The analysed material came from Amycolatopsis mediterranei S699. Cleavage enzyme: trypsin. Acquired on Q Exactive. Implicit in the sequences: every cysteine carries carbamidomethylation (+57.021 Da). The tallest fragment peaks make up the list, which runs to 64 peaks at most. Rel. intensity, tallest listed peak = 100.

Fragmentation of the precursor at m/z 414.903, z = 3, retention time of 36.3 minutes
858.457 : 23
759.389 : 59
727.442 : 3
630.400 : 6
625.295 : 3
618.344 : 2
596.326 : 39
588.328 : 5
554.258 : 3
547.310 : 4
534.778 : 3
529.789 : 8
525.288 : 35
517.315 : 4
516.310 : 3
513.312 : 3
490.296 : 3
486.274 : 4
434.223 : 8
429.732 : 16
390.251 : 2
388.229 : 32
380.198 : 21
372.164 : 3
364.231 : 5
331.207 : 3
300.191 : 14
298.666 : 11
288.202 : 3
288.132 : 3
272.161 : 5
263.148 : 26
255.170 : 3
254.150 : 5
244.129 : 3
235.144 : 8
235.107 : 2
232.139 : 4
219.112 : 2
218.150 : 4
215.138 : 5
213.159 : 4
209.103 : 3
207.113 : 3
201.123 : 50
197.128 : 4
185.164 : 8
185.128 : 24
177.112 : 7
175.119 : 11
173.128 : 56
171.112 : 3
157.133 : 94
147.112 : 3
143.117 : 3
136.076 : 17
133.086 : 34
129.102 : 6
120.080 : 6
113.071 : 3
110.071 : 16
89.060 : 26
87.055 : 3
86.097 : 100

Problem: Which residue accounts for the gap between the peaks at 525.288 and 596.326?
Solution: The interval measures 71.038 and matches alanine (A), residue mass 71.037.

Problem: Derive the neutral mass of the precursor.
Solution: Evaluating 3 × (m/z − 1.00728) gives 1241.687 Da.

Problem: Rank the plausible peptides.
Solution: ALSLVYAHGVGR
Posterior probability: 99%

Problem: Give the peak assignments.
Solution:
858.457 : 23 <y8+>
759.389 : 59 <y7+>
727.442 : 3 <n/a>
630.400 : 6 <n/a>
625.295 : 3 <n/a>
618.344 : 2 <n/a>
596.326 : 39 <y6+>
588.328 : 5 <n/a>
554.258 : 3 <n/a>
547.310 : 4 <n/a>
534.778 : 3 <n/a>
529.789 : 8 <y10++>
525.288 : 35 <y5+>
517.315 : 4 <n/a>
516.310 : 3 <n/a>
513.312 : 3 <n/a>
490.296 : 3 <n/a>
486.274 : 4 <y9++>
434.223 : 8 <n/a>
429.732 : 16 <y8++>
390.251 : 2 <n/a>
388.229 : 32 <y4+>
380.198 : 21 <y7++>
372.164 : 3 <internal YAH>
364.231 : 5 <n/a>
331.207 : 3 <y3+>
300.191 : 14 <internal SLV>
298.666 : 11 <y6++>
288.202 : 3 <n/a>
288.132 : 3 <n/a>
272.161 : 5 <b3+>
263.148 : 26 <y5++>
255.170 : 3 <n/a>
254.150 : 5 <b3-H2O+>
244.129 : 3 <n/a>
235.144 : 8 <n/a>
235.107 : 2 <internal YA>
232.139 : 4 <y2+>
219.112 : 2 <n/a>
218.150 : 4 <n/a>
215.138 : 5 <n/a>
213.159 : 4 <internal LV>
209.103 : 3 <internal AH>
207.113 : 3 <internal YA-CO>
201.123 : 50 <internal LS>
197.128 : 4 <n/a>
185.164 : 8 <internal LV-CO>
185.128 : 24 <b2+>
177.112 : 7 <n/a>
175.119 : 11 <y1+>
173.128 : 56 <internal LS-CO>
171.112 : 3 <n/a>
157.133 : 94 <a2+>
147.112 : 3 <n/a>
143.117 : 3 <n/a>
136.076 : 17 <imm Y>
133.086 : 34 <n/a>
129.102 : 6 <n/a>
120.080 : 6 <n/a>
113.071 : 3 <n/a>
110.071 : 16 <imm H>
89.060 : 26 <n/a>
87.055 : 3 <n/a>
86.097 : 100 <imm L/I>
Likely interfering peptide: KDFYAALSEAK (3+, m/z 414.88): y1+ = 147.112 | y2+ = 218.150 | b2+ = 244.129 | y4+ = 434.223 | y5+ = 547.310 | b4+ = 554.258 | y6+ = 618.344 | b5+ = 625.295